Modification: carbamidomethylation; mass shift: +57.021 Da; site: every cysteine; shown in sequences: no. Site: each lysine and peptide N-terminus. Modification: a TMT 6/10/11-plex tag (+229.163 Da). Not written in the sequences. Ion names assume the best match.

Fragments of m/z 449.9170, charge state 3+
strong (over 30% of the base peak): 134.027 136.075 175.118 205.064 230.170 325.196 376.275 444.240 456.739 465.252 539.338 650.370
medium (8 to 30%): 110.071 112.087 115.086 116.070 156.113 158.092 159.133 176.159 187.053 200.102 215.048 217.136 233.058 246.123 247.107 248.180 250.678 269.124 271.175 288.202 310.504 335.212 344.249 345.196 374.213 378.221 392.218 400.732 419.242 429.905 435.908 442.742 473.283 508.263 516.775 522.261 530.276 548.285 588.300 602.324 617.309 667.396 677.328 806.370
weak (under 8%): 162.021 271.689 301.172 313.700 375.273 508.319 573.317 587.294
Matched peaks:
112.09 Imm-R-NH3
158.09 y1-NH3
175.12 y1
230.17 cleaved tag
271.18 y2-NH3
271.69 b2²⁺
288.20 y2
392.22 b4-NH3²⁺
400.73 b4²⁺
419.24 y3
444.24 p-NH3³⁺
456.74 b5-NH3²⁺
465.25 b5²⁺
522.26 b6-NH3²⁺
530.28 y4-H2O
548.29 y4
677.33 y5
806.37 y6
Best match: RREEEMIR [0.99]
Mods: only the fixed ones
Elemental formula: C52[13C]4H99N18[15N]O17S
Backbone bonds with an ion: 6 of 7
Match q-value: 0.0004
Precursor neutral mass: 1346.729 Da
Residues the ladder does not order: R1-R2

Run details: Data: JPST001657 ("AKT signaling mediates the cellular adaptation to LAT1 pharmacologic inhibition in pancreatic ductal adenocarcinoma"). The sample is from Homo sapiens. Sample conditions: strain: MIA PaCa-2; material: cells. Proteins were subjected to digestion with trypsin. MS instrument: Q Exactive.